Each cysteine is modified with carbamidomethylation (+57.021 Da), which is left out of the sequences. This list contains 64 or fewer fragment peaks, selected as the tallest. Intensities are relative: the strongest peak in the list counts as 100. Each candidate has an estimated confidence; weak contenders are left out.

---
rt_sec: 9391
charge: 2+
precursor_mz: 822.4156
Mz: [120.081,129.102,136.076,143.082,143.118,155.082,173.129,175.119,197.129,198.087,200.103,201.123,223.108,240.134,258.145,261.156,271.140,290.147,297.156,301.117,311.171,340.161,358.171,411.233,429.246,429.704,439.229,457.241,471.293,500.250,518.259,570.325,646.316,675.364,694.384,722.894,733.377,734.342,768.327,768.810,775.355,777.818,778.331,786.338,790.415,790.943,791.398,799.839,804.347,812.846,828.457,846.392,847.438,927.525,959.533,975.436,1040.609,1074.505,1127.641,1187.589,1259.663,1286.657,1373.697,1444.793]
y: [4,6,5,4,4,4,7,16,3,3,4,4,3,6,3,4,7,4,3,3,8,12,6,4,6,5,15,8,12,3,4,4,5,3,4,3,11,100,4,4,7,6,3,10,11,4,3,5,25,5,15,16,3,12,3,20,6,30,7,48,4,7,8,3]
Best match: AAQSVIVEAEQEVDR
Chance of being right: 99%
Mass error: +0.3 ppm; Share of listed intensity explained: 40%; Backbone bonds with an ion: 12 of 14; Specificity: one end was not made by the enzyme; Stretches of unproven order: E12-V13
Annotated peaks:
y10: 1187.589
y9: 1074.505
y8: 975.436
y1: 175.119
y7: 846.392
b5-H2O: 439.229
b4-H2O: 340.161
y12: 1373.697
b5: 457.241
b3: 271.140
y11: 1286.657
y6: 775.355
a5: 429.246
b4: 358.171
y5: 646.316
b2: 143.082
y4: 518.259
b6: 570.325
y2: 290.147
y4-H2O: 500.250

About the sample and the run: Sample conditions: organism: Synechococcus; treatment: cyanophage infection. Protease used: trypsin. Note that the data were acquired on Q Exactive with HCD fragmentation.